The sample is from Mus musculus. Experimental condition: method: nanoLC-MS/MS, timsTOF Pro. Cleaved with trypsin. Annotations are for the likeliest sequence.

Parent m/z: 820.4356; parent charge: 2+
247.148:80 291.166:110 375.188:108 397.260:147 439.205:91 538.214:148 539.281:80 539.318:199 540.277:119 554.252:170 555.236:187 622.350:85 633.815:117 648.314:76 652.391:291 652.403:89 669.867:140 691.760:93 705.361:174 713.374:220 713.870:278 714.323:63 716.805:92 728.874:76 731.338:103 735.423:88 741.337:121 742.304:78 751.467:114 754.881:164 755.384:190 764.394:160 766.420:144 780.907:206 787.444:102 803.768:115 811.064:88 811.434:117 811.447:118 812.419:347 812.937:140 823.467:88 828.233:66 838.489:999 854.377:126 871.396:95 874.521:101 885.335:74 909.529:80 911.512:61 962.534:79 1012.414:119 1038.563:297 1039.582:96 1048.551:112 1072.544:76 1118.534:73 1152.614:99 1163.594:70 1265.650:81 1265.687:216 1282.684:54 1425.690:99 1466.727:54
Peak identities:
838.489	y7
1038.563	y9
652.391	y5
713.870	y12^2+ iso1
713.374	y12^2+
1265.687	y11
755.384	y13-NH3^2+
754.881	y13-H2O^2+
811.434	prec-H2O^2+
751.467	y6
731.338	b6
1152.614	y10
871.396	b8-H2O
909.529	y8
714.323	b6-NH3
Proposed peptide: LTC[Carbamidomethyl]LNEASVLHNLR
Confidence: secure
Other contenders: n/a
Mods: carbamidomethylation on C3; Formula: C69H118N22O22S; Precursor mass error: +3.3 ppm; Intensity explained: 38%; Bonds covered: 8 of 13; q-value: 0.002; Residues the ladder does not order: L1-T2, L10-R14